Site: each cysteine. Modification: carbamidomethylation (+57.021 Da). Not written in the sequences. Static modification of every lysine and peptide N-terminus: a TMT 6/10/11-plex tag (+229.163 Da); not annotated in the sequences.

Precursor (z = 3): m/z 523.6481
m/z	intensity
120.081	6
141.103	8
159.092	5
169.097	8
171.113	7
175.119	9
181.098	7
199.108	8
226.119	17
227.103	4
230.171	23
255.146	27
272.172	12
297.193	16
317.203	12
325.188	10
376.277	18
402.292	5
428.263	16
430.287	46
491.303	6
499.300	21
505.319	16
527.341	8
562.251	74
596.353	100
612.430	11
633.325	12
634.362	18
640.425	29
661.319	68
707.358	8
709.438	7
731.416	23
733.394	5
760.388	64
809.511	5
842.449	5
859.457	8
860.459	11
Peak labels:
| m/z | ion |
|---|---|
| 376.277 | y1 +K |
| 505.319 | y2 +E |
| 634.362 | y3 +E |
| 731.416 | y4 +P |
| 317.203 | b1 +S |
| 430.287 | b2 +L |
| 527.341 | b3 +P |
| 640.425 | b4 +L |
| 402.292 | a2 |
| 612.430 | a4 |
| 230.171 | cleaved tag |
Match: SLPLPTPEEK
Certainty: very strong, 99%
Mods: only the fixed ones
Elemental formula: C66[13C]8H123N13[15N]2O21
Precursor error: -0.1 ppm
Bonds covered: 8 of 9
Protein's organism: Homo sapiens

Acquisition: Origin (species): Homo sapiens. Experimental condition: strain: iPSC line with NKX2-1 GFP and SFTPC tdTomato reporters; material: iPSC-derived alveolar epithelial type 2 cells; genotype: doxycycline-inducible KRAS G12D in AAVS1; extract: whole proteome; tmt mix: doxycycline vs vehicle. The proteins underwent trypsin digestion. Recorded on Q Exactive HF-X. These are deconvoluted peaks, so an ion of higher charge, the precursor included, can appear at its 1+ m/z.